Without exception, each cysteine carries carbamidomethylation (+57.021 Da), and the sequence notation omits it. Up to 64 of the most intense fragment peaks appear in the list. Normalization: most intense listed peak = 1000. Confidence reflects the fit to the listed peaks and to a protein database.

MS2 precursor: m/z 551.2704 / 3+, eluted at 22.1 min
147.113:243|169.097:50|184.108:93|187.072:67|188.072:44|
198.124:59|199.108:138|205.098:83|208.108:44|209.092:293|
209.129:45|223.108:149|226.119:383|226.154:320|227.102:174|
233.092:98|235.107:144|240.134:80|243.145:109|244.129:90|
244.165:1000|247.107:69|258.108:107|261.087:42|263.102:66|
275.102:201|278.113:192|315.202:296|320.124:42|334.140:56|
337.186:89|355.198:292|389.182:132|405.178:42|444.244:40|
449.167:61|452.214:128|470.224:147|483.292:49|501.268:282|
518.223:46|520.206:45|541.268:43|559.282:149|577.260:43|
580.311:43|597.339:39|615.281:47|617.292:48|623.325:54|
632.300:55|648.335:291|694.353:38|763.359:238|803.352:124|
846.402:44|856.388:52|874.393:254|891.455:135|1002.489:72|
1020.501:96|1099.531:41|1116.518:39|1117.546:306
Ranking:
* [Acetyl]-SYNKPEKDFGEAPK (99%)
Chemical formula: C74H110N18O25 | Error: +0.3 ppm | Intensity explained: 75% | Cleavages seen: 11 of 13 | Source protein: Small ribosomal subunit protein uS10 domain-containing protein (MMYC01_206070, A0A175W2C9) | Position in protein: 2-15 | Order taken from the database: S1-N3
Fragment matches: 147.113 is y1, 169.097 is int AP, 187.072 is int GE, 199.108 is int PE-CO, 205.098 is int FG, 209.092 is int PE-H2O, 226.154 is y2-H2O, 227.102 is int PE, 235.107 is int DF-CO, 243.145 is int NK, 244.129 is int KD, 244.165 is y2, 258.108 is int GEA, 263.102 is int DF, 275.102 is b2-H2O, 278.113 is int YN, 315.202 is y3, 320.124 is int DFG, 334.140 is int FGE, 337.186 is int KPE-H2O, 355.198 is int KPE, 405.178 is int FGEA, 444.244 is y4, 449.167 is int DFGE, 470.224 is int PEKD, 483.292 is int KPEK, 501.268 is y5, 518.223 is b4-NH3, 559.282 is y10^2, 615.281 is b5-NH3, 617.292 is int PEKDF, 623.325 is y11^2, 632.300 is b5, 648.335 is y6, 763.359 is y7, 891.455 is y8, 1002.489 is y9-H2O, 1020.501 is y9, 1099.531 is y10-H2O, 1117.546 is y10

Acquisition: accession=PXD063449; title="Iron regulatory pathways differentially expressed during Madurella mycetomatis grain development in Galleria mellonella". Biological source: Madurella mycetomatis. Sample details: strain: MM55; material: mycelia; treatment: iron limitation; time: 7 days; medium: iron-deplete yeast nitrogen base with glucose and glutamine, pH 6.5; extract: SDS lysate, FASP tryptic digest. Digested with trypsin. The fragmentation method was HCD, and the measurements were made on Q Exactive.